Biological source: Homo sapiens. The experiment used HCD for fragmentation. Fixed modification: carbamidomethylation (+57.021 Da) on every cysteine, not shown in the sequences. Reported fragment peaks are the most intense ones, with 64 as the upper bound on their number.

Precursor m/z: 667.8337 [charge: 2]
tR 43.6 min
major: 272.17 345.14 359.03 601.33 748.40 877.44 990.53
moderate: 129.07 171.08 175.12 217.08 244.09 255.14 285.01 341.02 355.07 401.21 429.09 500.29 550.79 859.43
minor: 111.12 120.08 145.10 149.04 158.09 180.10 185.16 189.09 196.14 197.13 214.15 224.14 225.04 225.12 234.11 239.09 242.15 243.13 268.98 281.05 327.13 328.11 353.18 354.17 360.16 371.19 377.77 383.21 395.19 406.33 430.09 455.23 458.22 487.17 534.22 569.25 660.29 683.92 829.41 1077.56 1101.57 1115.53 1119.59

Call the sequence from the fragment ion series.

Precursor m/z 667.8337, charge 2+, neutral mass 1333.653 Da.

The y series goes from the C-terminus, and its starting value is water plus a proton (19.018):
y1 175.12: +156.10 = R
y2 272.17: +97.05 = P
y3 401.21: +129.04 = E
y4 500.29: +99.08 = V
y5 601.33: +101.04 = T
y6 748.40: +147.07 = F
y7 877.44: +129.04 = E
y8 990.53: +113.09 = L/I
How far from the last y ion to MH+? 344.13 = residues not identified by this step

Beginning at a proton (1.007), read the b ions from the N-terminus:
b2 217.08: +216.07 = a gap (could be D + T, or E + S, in either order)
b3 345.14: +128.06 = Q
b4 458.22: +113.08 = L/I

Putting the steps together: <gap 216.07>QLEFTVEPR. This is not a full sequence. Any L could be I.

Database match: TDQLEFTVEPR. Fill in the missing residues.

TD accounts for the 216.07 gap (calc. 216.075).
Peptide mass: 1333.651 Da (calculated).

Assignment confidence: 99%
Assignments: imm(F) at 120.08, y(1)-NH3 at 158.09, y(1) at 175.12, a(2) at 189.09, internal QL-CO at 214.15, b(2) at 217.08, internal LE-H2O at 225.12, internal QL at 242.15, internal LE at 243.13, internal DQ at 244.09, y(2)-NH3 at 255.14, y(2) at 272.17, b(3)-H2O at 327.13, b(3)-NH3 at 328.11, b(3) at 345.14, internal QLE-H2O at 353.18, internal QLE at 371.19, y(3)-H2O at 383.21, y(3) at 401.21, b(4) at 458.22, y(4) at 500.29, y(9)-H2O++ at 550.79, b(5)-H2O at 569.25, y(5) at 601.33, y(6) at 748.40, y(7)-H2O at 859.43, y(7) at 877.44, y(8) at 990.53, y(9)-NH3 at 1101.57